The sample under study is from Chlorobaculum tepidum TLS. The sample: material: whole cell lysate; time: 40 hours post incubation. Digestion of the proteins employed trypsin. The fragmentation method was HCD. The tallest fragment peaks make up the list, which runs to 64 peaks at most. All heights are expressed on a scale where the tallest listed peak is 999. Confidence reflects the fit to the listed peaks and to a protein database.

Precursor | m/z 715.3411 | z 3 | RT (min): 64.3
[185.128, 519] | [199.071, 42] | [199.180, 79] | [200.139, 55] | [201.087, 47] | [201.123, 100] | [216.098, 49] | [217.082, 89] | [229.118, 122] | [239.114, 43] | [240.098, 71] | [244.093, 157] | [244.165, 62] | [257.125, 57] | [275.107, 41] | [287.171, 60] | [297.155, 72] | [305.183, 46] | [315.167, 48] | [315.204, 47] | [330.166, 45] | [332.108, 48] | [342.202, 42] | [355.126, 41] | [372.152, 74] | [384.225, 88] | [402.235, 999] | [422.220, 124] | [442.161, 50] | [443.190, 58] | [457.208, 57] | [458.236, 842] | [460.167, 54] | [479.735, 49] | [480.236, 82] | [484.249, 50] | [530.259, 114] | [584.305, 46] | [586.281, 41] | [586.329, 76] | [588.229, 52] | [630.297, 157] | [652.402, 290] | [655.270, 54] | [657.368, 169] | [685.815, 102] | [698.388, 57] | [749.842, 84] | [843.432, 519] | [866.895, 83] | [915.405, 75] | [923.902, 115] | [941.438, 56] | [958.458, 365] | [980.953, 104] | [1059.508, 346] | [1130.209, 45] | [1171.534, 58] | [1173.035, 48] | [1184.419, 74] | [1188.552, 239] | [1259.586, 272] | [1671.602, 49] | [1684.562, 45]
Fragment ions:
y4 458.24
b2 185.13
y8 843.43
y6 657.37
y8^2+ 422.22
y5 586.33
internal DQQ 372.15
internal DQQA 443.19
internal DTDQ 460.17
internal DTD 332.11
internal LDT 330.17
internal LLD 342.20
Best match: ALLDTDQQAETNGEAKPARD at M+1 (confidence 75%)